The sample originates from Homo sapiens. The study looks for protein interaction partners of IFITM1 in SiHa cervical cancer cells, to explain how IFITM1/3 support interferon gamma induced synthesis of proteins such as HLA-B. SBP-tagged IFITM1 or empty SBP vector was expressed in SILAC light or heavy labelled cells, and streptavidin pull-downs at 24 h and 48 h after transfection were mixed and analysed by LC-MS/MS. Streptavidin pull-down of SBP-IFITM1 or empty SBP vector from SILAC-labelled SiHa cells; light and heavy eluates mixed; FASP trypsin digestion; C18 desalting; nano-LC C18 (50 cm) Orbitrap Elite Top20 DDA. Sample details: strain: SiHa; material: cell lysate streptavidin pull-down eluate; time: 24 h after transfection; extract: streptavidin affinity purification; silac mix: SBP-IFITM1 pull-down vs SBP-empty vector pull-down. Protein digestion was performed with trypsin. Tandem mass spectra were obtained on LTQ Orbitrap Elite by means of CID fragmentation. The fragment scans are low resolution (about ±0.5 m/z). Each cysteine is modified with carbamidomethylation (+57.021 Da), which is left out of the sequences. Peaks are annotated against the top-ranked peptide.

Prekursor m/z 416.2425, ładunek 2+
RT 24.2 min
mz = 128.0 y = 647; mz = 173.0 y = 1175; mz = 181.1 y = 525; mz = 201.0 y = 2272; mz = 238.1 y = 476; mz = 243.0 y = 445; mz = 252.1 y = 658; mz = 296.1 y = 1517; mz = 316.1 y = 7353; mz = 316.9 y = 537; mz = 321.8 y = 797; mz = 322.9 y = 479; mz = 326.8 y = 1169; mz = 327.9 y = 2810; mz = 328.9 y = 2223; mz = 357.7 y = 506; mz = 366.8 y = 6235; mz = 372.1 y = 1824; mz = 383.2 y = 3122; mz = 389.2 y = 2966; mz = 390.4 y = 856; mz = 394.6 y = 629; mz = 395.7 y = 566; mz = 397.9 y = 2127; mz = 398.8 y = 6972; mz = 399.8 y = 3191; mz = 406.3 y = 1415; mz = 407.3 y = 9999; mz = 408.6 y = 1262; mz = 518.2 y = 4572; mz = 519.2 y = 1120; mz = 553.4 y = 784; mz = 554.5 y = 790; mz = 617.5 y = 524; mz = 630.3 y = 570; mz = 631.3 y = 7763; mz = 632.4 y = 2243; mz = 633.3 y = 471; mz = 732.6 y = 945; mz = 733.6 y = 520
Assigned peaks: 181.1 [y1 +R[Label:13C(6)]] | 252.1 [y2 +A] | 389.2 [y3 +H] | 518.2 [y4 +E] | 631.3 [y5 +I] | 316.1 [y5^2] | 732.6 [y6 +T] | 366.8 [y6^2] | 201.0 [b2 +VT] | 357.7 [y6-H2O^2] | 296.1 [b3-H2O] | 173.0 [a2] | 407.3 [precursor-H2O^2] | 390.4 [y3 13C] | 519.2 [y4 13C] | 632.4 [y5 13C] | 733.6 [y6 13C]
Sequence: VTIEHAR[Label:13C(6)]
Match confidence: secure
Alternative assignments: none
Modifications: a heavy SILAC label on R7 | Elemental formula: C29[13C]6H60N12O11 | Monoisotopic mass: 830.4706 Da | Precursor error: -0.2 ppm | Explained intensity: 60% | Cleavages seen: 6 of 6 | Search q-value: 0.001 | Protein match: Serine/arginine-rich splicing factor 5 (SRSF5, Q13243)